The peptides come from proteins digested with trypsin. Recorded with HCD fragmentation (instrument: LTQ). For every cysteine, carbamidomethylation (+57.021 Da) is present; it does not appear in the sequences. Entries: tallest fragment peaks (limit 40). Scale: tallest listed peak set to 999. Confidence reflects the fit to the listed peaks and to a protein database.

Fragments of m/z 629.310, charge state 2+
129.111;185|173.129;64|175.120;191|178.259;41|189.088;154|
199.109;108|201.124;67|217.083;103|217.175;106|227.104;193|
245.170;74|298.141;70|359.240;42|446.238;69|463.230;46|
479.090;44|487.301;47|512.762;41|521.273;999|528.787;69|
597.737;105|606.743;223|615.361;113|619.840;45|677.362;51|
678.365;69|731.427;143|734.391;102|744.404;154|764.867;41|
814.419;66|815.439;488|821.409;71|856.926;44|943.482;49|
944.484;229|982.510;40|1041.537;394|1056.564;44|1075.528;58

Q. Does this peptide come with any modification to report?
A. None to report.

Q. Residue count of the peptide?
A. The peptide has 11 residues.

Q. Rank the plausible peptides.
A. SEPEAEQQAIR, secure

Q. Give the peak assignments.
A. 521.273 y9²⁺; 815.439 y7; 1041.537 y9; 944.484 y8; 227.104 int. EP; 175.120 y1; 744.404 y6; 189.088 a2; 615.361 y5; 199.109 int. EP-CO; 217.083 b2; 298.141 int. PEA; 487.301 y4; 359.240 y3; 512.762 y9-NH3²⁺